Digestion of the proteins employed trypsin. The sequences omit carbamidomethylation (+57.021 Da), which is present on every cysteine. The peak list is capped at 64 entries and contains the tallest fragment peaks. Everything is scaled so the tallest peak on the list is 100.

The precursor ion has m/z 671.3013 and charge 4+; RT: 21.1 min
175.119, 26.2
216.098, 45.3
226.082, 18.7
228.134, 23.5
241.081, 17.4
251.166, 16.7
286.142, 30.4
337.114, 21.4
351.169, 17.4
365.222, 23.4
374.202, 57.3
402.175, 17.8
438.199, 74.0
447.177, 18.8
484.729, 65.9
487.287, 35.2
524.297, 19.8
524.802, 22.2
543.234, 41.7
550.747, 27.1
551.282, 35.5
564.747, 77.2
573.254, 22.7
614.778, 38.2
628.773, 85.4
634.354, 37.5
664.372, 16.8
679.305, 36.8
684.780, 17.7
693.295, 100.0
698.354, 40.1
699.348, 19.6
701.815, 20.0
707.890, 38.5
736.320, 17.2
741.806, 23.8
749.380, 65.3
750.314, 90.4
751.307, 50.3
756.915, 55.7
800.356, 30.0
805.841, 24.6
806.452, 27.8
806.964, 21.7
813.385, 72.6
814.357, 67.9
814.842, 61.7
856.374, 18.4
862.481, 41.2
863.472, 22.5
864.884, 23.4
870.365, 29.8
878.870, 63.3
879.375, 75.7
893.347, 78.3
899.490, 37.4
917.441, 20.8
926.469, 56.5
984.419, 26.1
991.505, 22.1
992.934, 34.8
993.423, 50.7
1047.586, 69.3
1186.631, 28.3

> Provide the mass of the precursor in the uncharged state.
2681.176 Da = 4 × (m/z − 1.00728).

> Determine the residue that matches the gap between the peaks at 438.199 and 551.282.
The match is leucine or isoleucine (L/I): gap 113.083, residue mass 113.084.

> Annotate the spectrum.
m/z 693.295: b11^2
m/z 750.314: b12^2
m/z 628.773: b10^2
m/z 564.747: b9^2
m/z 879.375: b14^2 iso1
m/z 438.199: y4
m/z 813.385: y7
m/z 814.357: b13^2
m/z 484.729: b8^2
m/z 749.380: y7-CH4SO
m/z 878.870: b14^2
m/z 374.202: y4-CH4SO
m/z 926.469: y8
m/z 543.234: b13^3
m/z 698.354: y6
m/z 634.354: y6-CH4SO
m/z 551.282: y5
m/z 487.287: y5-CH4SO
m/z 992.934: b16^2
m/z 870.365: b14-NH3^2
m/z 984.419: b16-NH3^2
m/z 805.841: b13-NH3^2
m/z 741.806: b12-NH3^2
m/z 991.505: y9-CH4SO
m/z 684.780: b11-NH3^2
m/z 351.169: y3

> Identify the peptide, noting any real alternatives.
1) RPDRGEEQCQENQELDFISGM[Oxidation]K (99%)

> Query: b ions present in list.
b8, b9, b10, b11, b12, b13, b14 and b16.

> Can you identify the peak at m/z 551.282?
The signal at m/z 551.282 is annotated y5: the last 5 residues (ISGMK), charge 1+.

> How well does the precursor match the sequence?
Compared with the calculated m/z (671.3025), the error amounts to -1.8 ppm.

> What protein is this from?
A-kinase anchor protein 4 (AKAP4, A0A8U0MUB6, Mustela putorius), residues 660 to 681.